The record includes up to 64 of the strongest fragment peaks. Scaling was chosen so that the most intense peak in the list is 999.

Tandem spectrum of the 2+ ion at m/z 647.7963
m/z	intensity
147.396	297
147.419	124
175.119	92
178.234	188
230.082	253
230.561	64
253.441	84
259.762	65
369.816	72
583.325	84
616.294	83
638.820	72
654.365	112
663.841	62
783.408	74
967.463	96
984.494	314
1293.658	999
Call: YM[Oxidation]NSEAGTLHR (confidence 99%)
Backbone bonds with an ion: 5 of 10
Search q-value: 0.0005
Measured neutral mass: 1293.578 Da
Peak labels:
m/z 175.119: y1
m/z 583.325: y5
m/z 654.365: y6
m/z 783.408: y7
m/z 984.494: y9
m/z 967.463: y9-NH3

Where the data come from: The study covers Spodoptera frugiperda and Trichoplusia ni. Experimental condition: strain: High Five; material: cells; extract: tryptic peptides, high pH reversed-phase prefractionated; method: MaxQuant Andromeda peak list, HCD FTMS. Proteins were proteolysed with trypsin. These are deconvoluted peaks, so an ion of higher charge, the precursor included, can appear at its 1+ m/z.